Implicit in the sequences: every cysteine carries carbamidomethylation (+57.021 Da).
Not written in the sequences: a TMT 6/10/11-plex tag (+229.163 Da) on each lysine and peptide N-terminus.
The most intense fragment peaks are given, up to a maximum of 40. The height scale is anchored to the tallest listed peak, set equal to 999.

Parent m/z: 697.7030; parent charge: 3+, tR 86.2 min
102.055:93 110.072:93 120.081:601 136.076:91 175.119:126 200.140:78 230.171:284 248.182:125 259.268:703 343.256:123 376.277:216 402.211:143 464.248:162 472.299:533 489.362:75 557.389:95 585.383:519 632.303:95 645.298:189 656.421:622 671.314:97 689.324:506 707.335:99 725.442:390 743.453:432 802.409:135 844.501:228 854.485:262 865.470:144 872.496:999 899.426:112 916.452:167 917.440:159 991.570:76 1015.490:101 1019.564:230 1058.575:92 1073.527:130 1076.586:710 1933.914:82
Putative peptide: LEIASEFGVNLGAD[Dehydrated]TTSR 0.85
Modifications: dehydration on D14
Molecular formula: C88[13C]4H148N23[15N]O31
Mass error: +1.2 ppm
Bonds covered: 14 of 17
Neutral mass: 2090.087 Da
Order not shown by the fragments: A13-D14, T15-S17
Assignments: 175.119: y(1) | 464.248: y(4) | 632.303: y(6) | 689.324: y(7) | 802.409: y(8) | 916.452: y(9) | 343.256: b(1) | 472.299: b(2) | 585.383: b(3) | 656.421: b(4) | 743.453: b(5) | 872.496: b(6) | 1019.564: b(7) | 1076.586: b(8) | 671.314: y(7)-H2O | 899.426: y(9)-NH3 | 725.442: b(5)-H2O | 854.485: b(6)-H2O | 1058.575: b(8)-H2O | 557.389: a(3) | 844.501: a(6) | 991.570: a(7) | 102.055: Imm-E | 120.081: Imm-F | 230.171: tag ion

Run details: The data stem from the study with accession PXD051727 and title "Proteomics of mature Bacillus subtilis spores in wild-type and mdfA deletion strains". The origin of the sample is Bacillus subtilis PY79. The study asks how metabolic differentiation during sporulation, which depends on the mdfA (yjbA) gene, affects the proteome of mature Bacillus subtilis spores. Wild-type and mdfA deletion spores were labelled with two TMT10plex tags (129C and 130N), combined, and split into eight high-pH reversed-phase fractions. Sample details: strain: PY79; material: mature spores; extract: high pH reversed-phase peptide fraction; fraction: 4. Proteins were proteolysed with trypsin. Acquisition was done on Orbitrap Fusion.